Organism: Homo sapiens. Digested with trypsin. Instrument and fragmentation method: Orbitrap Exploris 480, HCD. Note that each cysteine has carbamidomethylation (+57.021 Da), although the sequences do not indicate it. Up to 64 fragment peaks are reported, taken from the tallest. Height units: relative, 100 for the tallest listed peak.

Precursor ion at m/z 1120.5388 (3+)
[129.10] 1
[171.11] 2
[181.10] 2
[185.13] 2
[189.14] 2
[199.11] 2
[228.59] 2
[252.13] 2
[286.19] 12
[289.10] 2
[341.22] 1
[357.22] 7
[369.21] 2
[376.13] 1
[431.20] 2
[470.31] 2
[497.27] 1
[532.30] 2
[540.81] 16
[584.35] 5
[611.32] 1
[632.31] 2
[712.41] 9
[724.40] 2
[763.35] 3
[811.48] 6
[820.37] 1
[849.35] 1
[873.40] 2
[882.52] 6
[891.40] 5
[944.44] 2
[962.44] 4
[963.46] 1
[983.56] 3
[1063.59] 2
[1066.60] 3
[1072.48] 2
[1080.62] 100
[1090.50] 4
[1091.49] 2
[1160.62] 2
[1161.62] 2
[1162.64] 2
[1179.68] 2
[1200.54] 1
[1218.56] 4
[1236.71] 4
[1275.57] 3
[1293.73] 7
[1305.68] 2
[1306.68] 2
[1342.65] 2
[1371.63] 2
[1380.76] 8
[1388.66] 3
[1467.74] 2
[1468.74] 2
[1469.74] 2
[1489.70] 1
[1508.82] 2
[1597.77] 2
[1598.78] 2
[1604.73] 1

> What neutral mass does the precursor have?
3358.595 Da, found by subtracting 1.00728 from the m/z and multiplying the difference by 3.

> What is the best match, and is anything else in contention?
1) LAMDFGGAGAAQQGLTDSCQSGGVPTAVQNLAPR[Methyl], probability 0.90

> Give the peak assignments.
189.14	y_1
286.19	y_2
357.22	y_3
470.31	y_4
584.35	y_5
712.41	y_6
811.48	y_7
882.52	y_8
983.56	y_9
1080.62	y_10
540.81	y_10(2+)
1179.68	y_11
1236.71	y_12
1293.73	y_13
1380.76	y_14
1508.82	y_15
185.13	b_2
431.20	b_4
763.35	b_8
820.37	b_9
891.40	b_10
962.44	b_11
1090.50	b_12
1218.56	b_13
1275.57	b_14
1388.66	b_15
1489.70	b_16
1604.73	b_17
1063.59	y_10-17
532.30	y_10-17(2+)
873.40	b_10-18
944.44	b_11-18
1072.48	b_12-18
1200.54	b_13-18
1371.63	b_15-17
171.11	int(GL)
181.10	int(PT-18)
199.11	int(PT)
289.10	int(CQ)
369.21	int(VPTA)
376.13	int(SCQ)
497.27	int(PTAVQ)
611.32	int(PTAVQN)

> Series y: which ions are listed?
y1, y2, y3, y4, y5, y6, y7, y8, y9, y10, y11, y12, y13, y14 and y15.

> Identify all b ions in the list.
b2, b4, b8, b9, b10, b11, b12, b13, b14, b15, b16 and b17.

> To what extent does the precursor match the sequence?
The computed m/z is 1120.5418; the error is therefore -2.6 ppm.

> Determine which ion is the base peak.
It is y_10 at m/z 1080.62: the last 10 residues (PTAVQNLAPR), charge 1+.